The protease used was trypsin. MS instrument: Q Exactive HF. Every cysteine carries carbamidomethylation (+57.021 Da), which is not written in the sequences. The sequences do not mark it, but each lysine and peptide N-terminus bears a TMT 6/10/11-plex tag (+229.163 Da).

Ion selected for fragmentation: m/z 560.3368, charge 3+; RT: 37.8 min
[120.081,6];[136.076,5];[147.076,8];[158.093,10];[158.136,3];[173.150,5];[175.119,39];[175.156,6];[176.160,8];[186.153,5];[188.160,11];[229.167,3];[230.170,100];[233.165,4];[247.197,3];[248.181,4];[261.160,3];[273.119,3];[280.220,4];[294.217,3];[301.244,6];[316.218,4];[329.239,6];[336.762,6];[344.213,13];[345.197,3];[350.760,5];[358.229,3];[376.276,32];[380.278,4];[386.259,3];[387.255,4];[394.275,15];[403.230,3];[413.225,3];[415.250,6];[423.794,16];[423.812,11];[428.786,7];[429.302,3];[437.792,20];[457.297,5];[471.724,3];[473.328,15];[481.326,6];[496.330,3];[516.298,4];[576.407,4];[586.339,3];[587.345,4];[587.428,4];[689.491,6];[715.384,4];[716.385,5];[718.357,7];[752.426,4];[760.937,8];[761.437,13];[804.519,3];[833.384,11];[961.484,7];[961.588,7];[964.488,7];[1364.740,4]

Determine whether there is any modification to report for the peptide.
No, none.

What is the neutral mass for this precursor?
Mass (neutral) 1677.989 Da, computed as (m/z − 1.00728) × 3.

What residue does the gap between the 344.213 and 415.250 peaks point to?
The two peaks differ by 71.037; this matches alanine (A), residue mass 71.037.

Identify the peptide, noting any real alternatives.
{"NATSDDIKK": "99%"}

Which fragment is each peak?
230.170 [tag ion] | 316.218 [a1] | 344.213 [b1] | 376.276 [y1] | 387.255 [a2] | 415.250 [b2] | 423.812 [y3^2] | 481.326 [y4^2] | 516.298 [b3] | 718.357 [b5] | 833.384 [b6]